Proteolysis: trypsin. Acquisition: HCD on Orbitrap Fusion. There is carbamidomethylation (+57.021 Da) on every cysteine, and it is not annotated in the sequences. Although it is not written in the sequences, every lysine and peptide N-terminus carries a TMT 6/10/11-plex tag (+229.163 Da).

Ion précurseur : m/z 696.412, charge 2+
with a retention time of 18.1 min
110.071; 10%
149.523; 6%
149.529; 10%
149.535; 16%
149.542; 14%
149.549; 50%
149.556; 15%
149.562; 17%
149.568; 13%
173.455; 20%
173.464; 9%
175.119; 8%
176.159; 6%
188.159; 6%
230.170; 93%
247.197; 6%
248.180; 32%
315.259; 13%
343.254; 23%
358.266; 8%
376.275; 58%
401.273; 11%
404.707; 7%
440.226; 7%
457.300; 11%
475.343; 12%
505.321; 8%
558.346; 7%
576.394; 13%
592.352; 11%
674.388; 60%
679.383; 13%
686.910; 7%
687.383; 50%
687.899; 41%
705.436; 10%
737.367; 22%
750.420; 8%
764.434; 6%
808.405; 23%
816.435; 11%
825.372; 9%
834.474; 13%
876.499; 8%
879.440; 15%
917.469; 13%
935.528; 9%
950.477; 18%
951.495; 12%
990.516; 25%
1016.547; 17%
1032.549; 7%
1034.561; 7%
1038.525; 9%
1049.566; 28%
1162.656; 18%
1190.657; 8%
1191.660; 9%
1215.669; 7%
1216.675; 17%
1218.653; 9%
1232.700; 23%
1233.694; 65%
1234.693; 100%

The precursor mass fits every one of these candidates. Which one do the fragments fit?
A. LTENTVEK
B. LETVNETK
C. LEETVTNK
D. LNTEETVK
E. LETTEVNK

The answer is D, LNTEETVK.

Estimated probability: 99%
Ion assignments: {"tag ion": 230.170, "y1": 376.275, "b4": 687.383, "precursor-NH3(2+)": 687.899, "y7": 1049.566, "b1": 343.254, "b7": 1016.547, "b6": 917.469, "y5": 834.474, "a1": 315.259, "y3": 576.394, "y2": 475.343, "b5": 816.435, "b2": 457.300, "y4": 705.436, "y6": 935.528, "y1-H2O": 358.266, "y7-NH3": 1032.549, "b3": 558.346}